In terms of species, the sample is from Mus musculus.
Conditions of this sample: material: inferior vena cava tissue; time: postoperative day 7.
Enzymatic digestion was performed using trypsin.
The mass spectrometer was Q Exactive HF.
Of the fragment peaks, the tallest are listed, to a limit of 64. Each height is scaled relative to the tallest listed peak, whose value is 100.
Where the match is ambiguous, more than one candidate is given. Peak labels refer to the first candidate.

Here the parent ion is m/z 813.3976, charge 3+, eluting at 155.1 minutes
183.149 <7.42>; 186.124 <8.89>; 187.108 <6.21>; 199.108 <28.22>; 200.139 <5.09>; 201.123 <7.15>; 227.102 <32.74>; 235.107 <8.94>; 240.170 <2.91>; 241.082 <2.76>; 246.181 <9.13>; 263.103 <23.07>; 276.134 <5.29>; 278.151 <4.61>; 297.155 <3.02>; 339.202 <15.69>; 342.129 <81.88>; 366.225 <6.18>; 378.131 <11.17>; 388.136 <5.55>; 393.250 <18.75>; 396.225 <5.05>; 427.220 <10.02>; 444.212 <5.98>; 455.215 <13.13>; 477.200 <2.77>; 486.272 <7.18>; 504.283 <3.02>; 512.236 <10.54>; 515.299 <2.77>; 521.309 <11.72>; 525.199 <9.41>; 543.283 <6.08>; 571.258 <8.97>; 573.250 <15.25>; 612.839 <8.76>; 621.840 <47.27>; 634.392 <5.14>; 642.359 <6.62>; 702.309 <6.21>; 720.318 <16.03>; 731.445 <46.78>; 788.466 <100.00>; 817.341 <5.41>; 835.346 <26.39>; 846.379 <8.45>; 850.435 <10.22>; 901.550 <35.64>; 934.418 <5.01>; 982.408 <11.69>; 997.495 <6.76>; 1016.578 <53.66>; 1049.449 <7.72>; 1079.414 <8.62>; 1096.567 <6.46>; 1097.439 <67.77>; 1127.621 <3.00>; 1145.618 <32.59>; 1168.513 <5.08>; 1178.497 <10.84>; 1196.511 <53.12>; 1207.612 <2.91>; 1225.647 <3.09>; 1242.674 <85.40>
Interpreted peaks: 246.181 (y2), 393.250 (y3), 521.309 (y4), 634.392 (y5), 731.445 (y6), 366.225 (y6++), 788.466 (y7), 901.550 (y8), 1016.578 (y9), 1145.618 (y10), 1242.674 (y11), 621.840 (y11++), 186.124 (b2), 444.212 (b4), 573.250 (b5), 720.318 (b6), 835.346 (b7), 982.408 (b8), 1097.439 (b9), 1196.511 (b10), 504.283 (y4-NH3), 1225.647 (y11-NH3), 612.839 (y11-H2O++), 297.155 (b3-H2O), 702.309 (b6-H2O), 817.341 (b7-H2O), 1178.497 (b10-H2O), 1168.513 (a10), 199.108 (internal PE-CO), 227.102 (internal PE), 235.107 (internal FD-CO), 263.103 (internal FD), 276.134 (internal QF), 339.202 (internal PLQ), 342.129 (internal PED), 378.131 (internal DFD), 388.136 (internal EEE), 396.225 (internal GPLQ), 455.215 (internal PEDL), 477.200 (internal DFDV), 486.272 (internal PLQF), 512.236 (internal PEDLG), 525.199 (internal FDFD)
Putative peptide: GKEEEFDFDVPEDLGPLQFVK 0.99
Modifications: none
Formula: C112H164N24O37
Error: +0.8 ppm
Bonds covered: 17 of 20
Organism: Mus musculus